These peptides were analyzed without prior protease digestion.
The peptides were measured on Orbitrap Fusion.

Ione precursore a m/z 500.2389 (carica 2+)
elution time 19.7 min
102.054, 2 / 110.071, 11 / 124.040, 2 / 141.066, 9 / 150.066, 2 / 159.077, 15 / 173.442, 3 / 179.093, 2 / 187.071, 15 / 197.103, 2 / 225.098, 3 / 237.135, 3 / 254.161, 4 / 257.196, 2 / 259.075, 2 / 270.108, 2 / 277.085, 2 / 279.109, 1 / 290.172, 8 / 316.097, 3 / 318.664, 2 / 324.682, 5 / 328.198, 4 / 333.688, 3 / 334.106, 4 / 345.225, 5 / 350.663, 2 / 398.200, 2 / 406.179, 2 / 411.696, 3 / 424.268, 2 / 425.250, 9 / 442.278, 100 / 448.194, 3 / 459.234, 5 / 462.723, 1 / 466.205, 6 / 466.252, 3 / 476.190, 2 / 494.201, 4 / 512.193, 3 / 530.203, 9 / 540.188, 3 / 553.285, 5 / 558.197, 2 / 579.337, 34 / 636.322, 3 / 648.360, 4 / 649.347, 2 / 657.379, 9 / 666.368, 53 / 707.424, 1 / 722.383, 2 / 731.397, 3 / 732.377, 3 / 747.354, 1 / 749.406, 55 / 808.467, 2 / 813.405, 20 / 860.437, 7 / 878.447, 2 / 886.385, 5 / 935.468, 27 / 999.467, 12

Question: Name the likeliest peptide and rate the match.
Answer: GEM(ox)SHPRGI (0.99)

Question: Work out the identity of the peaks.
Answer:
- imm. E, 102.054
- imm. H, 110.071
- a2, 159.077
- b2, 187.071
- internal-SH-CO, 197.103
- internal-SH, 225.098
- internal-PR, 254.161
- internal-EM(ox)-H2O, 259.075
- b3-CH4SO, 270.108
- internal-EM(ox), 277.085
- y5++, 290.172
- b3-H2O, 316.097
- y6-H2O++, 324.682
- y3-NH3, 328.198
- y6++, 333.688
- b3, 334.106
- y3, 345.225
- y7-H2O++, 398.200
- b7++, 406.179
- y4-H2O, 424.268
- y4-NH3, 425.250
- y4, 442.278
- y8-H2O++, 462.723
- b5-CH4SO, 494.201
- a5, 530.203
- b5-H2O, 540.188
- b5, 558.197
- y5, 579.337
- y6-H2O, 648.360
- y6-NH3, 649.347
- y6, 666.368
- b7-CH4SO, 747.354
- y7-CH4SO, 749.406
- y7, 813.405
- y8-CH4SO, 878.447
- prec, 999.467

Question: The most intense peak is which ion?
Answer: Peak at m/z 442.278, assigned y4: the last 4 residues (PRGI), charge 1+.